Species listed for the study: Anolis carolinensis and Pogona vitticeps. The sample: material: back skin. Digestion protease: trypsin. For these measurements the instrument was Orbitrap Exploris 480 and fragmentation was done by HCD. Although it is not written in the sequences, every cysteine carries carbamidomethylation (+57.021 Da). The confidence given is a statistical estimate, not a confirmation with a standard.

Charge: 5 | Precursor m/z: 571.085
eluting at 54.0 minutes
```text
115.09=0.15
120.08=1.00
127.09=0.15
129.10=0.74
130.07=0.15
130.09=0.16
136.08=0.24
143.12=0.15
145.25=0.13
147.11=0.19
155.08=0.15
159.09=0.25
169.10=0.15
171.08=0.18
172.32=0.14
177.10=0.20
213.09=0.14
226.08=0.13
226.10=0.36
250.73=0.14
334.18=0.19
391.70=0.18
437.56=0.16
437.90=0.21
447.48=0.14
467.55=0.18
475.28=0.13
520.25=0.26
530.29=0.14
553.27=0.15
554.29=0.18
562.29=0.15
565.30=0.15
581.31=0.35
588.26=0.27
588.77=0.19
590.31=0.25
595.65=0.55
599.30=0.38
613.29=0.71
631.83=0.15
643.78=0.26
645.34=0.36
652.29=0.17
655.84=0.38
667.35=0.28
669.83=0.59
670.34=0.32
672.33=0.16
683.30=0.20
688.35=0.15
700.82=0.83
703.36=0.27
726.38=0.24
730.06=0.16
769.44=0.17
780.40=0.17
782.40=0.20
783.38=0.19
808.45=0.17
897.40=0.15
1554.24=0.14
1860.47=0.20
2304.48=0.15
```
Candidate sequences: {"MDKEEIRHWILPQDYDHAQAEAR": "90%"}
Calculated mass: 2850.3508 Da; Share of listed intensity explained: 31%; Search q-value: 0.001; Precursor neutral mass: 2850.389 Da; Order taken from the database: M1-E4, E5-H8, D14-D16, A18-R23
Assigned peaks: 700.82 [y12^2], 613.29 [b9^2], 669.83 [b10^2], 645.34 [y6], 588.26 [y10^2], 643.78 [y11-NH3^2], 520.25 [b8^2], 159.09 [imm W], 726.38 [b11^2], 136.08 [imm Y], 782.40 [y7], 783.38 [y19^3], 467.55 [y12^3], 391.70 [y7^2], 652.29 [y11^2]